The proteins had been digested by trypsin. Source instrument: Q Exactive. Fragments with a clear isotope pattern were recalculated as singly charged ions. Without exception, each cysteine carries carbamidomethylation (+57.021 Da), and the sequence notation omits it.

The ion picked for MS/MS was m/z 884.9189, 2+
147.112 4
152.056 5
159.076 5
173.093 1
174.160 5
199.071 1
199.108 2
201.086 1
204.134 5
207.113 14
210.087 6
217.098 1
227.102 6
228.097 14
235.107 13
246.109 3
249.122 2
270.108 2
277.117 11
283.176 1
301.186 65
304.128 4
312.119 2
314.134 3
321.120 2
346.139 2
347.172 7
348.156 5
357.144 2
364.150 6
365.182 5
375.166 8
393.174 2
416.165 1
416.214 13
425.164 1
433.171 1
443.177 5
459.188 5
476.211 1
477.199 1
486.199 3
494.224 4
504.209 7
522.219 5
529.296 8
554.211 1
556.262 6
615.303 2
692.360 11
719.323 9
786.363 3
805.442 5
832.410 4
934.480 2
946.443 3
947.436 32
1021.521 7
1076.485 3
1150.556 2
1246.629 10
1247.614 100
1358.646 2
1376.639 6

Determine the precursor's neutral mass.
With 1.00728 as the proton mass, (m/z − 1.00728) × 2 = 1767.823 Da.

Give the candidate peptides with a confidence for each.
ASSFEPESQ(deam)LYIDPGK 0.99

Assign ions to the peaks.
y1 at 147.112, b2 at 159.076, EP-CO internal at 199.108, y2 at 204.134, SF-CO internal at 207.113, SF-H2O internal at 217.098, EP internal at 227.102, b3-H2O at 228.097, SF internal at 235.107, b3 at 246.109, FE-CO internal at 249.122, DPG internal at 270.108, FE internal at 277.117, y3-H2O at 283.176, y3 at 301.186, PES internal at 314.134, SFE-H2O internal at 346.139, SFE internal at 364.150, a4 at 365.182, b4-H2O at 375.166, b4 at 393.174, y4 at 416.214, EPES internal at 443.177, a5 at 494.224, b5-H2O at 504.209, b5 at 522.219, y5 at 529.296, PESQ(deam)L internal at 556.262, y11-H2O(2+) at 615.303, y6 at 692.360, PESQ(deam)LY internal at 719.323, y7 at 805.442, y8 at 934.480, y9 at 1021.521, y10 at 1150.556, y11 at 1247.614, y12-H2O at 1358.646, y12 at 1376.639